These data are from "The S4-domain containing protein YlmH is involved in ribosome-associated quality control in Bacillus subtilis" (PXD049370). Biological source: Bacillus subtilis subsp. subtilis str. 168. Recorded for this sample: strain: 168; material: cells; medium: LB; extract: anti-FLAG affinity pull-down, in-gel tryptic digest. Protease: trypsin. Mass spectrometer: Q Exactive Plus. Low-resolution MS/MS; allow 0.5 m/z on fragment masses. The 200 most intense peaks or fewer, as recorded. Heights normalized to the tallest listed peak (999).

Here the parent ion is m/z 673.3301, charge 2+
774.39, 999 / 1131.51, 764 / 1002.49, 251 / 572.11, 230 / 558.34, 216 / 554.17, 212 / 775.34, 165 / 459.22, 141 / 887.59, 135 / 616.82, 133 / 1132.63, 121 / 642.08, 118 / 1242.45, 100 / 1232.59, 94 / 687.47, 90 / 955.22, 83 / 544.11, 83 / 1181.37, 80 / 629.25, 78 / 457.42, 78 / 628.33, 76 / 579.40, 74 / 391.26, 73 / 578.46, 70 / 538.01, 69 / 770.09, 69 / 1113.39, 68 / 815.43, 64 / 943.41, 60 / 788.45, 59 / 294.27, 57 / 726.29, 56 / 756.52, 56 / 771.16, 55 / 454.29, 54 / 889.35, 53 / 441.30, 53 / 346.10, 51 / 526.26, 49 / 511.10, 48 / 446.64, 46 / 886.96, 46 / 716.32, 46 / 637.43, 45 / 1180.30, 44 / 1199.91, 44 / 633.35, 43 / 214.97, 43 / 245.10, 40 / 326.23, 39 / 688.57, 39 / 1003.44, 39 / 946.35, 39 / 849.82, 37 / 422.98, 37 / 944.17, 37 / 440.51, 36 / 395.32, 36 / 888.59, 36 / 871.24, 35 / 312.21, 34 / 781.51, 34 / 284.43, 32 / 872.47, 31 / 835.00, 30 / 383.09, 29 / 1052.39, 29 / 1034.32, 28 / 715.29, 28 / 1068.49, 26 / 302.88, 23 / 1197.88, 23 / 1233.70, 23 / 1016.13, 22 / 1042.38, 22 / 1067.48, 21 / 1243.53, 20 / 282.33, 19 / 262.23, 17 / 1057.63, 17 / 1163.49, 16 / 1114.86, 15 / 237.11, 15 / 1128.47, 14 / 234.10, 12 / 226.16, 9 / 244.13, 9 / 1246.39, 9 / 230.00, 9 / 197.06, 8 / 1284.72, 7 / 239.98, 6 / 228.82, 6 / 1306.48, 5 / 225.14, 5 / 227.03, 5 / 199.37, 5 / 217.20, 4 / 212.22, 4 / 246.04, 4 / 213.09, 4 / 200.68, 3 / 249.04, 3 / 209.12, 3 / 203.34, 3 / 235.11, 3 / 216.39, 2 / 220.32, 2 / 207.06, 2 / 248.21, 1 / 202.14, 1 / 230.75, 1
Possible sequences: {"LTEDISETYFK": "99%"}
Chemical formula: C61H92N12O22; Precursor mass error: +0.5 ppm; Intensity explained: 54%; Protein match: Protein SprT-like (ydcK, P96628); Precursor neutral mass: 1344.646 Da; Residues whose order the peaks leave open: F10-K11
Peak identities: 294.27 [y2+]; 558.34 [y4+]; 687.47 [y5+]; 774.39 [y6+]; 887.59 [y7+]; 1002.49 [y8+]; 1131.51 [y9+]; 1232.59 [y10+]; 616.82 [y10++]; 459.22 [b4+]; 788.45 [b7+]; 889.35 [b8+]; 326.23 [b3-H2O+]; 441.30 [b4-H2O+]; 554.17 [b5-H2O+]; 688.57 [y5+ 13C]; 775.34 [y6+ 13C]; 888.59 [y7+ 13C]; 1003.44 [y8+ 13C]; 1132.63 [y9+ 13C]; 1233.70 [y10+ 13C]